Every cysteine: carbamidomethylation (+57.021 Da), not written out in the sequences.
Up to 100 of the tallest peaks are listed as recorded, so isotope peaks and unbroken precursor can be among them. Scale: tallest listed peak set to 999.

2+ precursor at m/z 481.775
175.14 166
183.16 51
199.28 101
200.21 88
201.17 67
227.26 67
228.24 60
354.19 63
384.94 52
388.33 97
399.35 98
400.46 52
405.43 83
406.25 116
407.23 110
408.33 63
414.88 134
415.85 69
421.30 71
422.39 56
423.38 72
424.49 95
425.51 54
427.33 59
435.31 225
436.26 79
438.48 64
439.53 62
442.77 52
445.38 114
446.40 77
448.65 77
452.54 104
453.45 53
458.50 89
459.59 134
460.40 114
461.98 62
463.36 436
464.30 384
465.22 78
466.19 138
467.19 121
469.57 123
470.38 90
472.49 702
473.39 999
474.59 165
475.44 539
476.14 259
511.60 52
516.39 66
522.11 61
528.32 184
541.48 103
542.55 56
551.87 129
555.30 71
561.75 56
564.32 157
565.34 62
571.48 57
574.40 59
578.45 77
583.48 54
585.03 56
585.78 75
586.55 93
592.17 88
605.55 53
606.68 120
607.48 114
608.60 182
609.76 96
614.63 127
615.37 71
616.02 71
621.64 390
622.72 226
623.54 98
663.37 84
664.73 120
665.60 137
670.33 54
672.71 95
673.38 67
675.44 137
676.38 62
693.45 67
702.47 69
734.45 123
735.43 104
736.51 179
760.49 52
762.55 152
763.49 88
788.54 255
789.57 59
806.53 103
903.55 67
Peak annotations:
m/z 175.14: y1
m/z 435.31: y3
m/z 564.32: y4
m/z 693.45: y5
m/z 806.53: y6
m/z 399.35: b3
m/z 528.32: b4
m/z 675.44: b5
m/z 788.54: b6
m/z 760.49: a6
m/z 472.49: p-H2O(2+)
m/z 436.26: y3+i
m/z 565.34: y4+i
m/z 789.57: b6+i
Top candidate: RLEEFLR, 0.99
Mods: none
Molecular formula: C43H71N13O12
Measured neutral mass: 961.535 Da

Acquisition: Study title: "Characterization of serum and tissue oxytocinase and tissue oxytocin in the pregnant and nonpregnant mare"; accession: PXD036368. Sample from Equus caballus. Digestion enzyme: trypsin. The instrument was Orbitrap Fusion. Fragment tolerance: 0.5 m/z.